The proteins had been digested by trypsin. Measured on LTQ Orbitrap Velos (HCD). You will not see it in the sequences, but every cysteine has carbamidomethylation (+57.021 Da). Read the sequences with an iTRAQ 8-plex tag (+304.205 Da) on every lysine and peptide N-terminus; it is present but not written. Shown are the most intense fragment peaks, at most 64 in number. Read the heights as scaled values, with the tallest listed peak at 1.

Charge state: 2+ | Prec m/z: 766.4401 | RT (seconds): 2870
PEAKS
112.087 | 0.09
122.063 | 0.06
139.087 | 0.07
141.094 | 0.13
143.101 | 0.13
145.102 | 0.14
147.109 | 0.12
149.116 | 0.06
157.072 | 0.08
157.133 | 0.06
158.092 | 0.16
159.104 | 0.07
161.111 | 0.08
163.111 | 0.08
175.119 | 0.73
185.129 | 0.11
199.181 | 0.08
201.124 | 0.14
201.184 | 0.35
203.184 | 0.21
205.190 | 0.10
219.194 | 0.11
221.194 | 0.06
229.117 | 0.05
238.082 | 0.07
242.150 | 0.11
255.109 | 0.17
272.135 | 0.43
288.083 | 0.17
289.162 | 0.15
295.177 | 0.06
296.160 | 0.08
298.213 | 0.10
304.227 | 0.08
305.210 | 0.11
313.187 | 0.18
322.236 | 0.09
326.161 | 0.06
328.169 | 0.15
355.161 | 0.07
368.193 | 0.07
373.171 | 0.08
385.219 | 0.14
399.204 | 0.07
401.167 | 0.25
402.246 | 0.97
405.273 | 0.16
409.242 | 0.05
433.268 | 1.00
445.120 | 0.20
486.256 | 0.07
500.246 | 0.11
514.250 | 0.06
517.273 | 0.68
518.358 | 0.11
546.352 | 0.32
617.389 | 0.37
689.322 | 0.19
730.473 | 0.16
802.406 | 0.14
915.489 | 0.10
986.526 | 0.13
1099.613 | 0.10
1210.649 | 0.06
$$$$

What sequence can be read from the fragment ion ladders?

Neutral mass 1530.866 Da (precursor m/z 766.4401, 2+).

Take water plus a proton (19.018) as the start and read the y series from the C-terminus:
y1 175.119: +156.101 = R
y2 289.162: +114.043 = N
y3 402.246: +113.084 = L/I
y4 517.273: +115.027 = D
y6 689.322: +172.049 = tentatively D + G, order unknown
y7 802.406: +113.084 = L/I
y8 915.489: +113.083 = L/I
y9 986.526: +71.037 = A
y10 1099.613: +113.087 = L/I
Final y -> MH+: 432.26 = Q with the terminal +304.21

b ions, from the N-terminus, starting at a proton (1.007):
b1 433.268: +432.261 = Q with the terminal +304.21
b2 546.352: +113.084 = L/I
b3 617.389: +71.037 = A
b4 730.473: +113.084 = L/I

Partial sequence: QLALL<172.049>DLNR. Each L may be isoleucine.

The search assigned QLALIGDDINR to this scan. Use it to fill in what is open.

Gap 172.049 -> GD (172.048)
The whole peptide comes to 1530.867 Da, against 1530.866 measured.

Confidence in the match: 0.99
Fragment matches: 112.087 (imm R-NH3), 157.133 (int. LA-CO), 158.092 (y1-NH3), 175.119 (y1), 185.129 (int. LA), 201.124 (int. DI-CO), 229.117 (int. DI), 272.135 (y2-NH3), 288.083 (int. GDD), 289.162 (y2), 298.213 (int. LAL), 305.210 (whole tag), 385.219 (y3-NH3), 401.167 (int. IGDD), 402.246 (y3), 405.273 (a1), 433.268 (b1), 500.246 (y4-NH3), 517.273 (y4), 518.358 (a2), 546.352 (b2), 617.389 (b3), 689.322 (y6), 730.473 (b4), 802.406 (y7), 915.489 (y8), 986.526 (y9), 1099.613 (y10)